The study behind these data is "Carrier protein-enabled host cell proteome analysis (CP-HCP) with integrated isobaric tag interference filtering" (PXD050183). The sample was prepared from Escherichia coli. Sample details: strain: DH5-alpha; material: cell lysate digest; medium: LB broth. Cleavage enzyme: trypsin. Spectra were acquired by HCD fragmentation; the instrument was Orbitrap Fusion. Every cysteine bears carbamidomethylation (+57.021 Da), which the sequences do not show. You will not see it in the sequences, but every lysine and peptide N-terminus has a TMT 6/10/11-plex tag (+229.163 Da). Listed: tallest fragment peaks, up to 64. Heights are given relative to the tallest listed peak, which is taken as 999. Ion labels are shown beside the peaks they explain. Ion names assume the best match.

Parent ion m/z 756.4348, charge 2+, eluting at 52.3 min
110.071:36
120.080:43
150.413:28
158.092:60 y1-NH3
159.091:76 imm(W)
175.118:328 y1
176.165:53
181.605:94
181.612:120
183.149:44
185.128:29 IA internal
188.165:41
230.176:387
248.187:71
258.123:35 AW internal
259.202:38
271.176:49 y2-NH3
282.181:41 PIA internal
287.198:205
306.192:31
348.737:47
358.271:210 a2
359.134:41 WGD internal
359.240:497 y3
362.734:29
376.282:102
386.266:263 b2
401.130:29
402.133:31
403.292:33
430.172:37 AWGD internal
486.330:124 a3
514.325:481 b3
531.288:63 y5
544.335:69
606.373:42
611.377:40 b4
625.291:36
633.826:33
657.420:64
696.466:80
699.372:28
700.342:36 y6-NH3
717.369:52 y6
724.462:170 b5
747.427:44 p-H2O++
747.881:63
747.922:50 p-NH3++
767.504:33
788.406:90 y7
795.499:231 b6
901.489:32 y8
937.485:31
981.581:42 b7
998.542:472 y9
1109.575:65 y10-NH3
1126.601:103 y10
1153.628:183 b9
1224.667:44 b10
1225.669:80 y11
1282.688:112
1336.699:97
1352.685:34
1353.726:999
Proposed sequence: GVQPIAWGDALR (prob. 0.99)
PTMs: only the fixed ones | Theoretical neutral mass: 1510.8459 Da | Error: +6.0 ppm | Explained intensity: 56% | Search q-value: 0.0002 | Order not shown by the fragments: G8-D9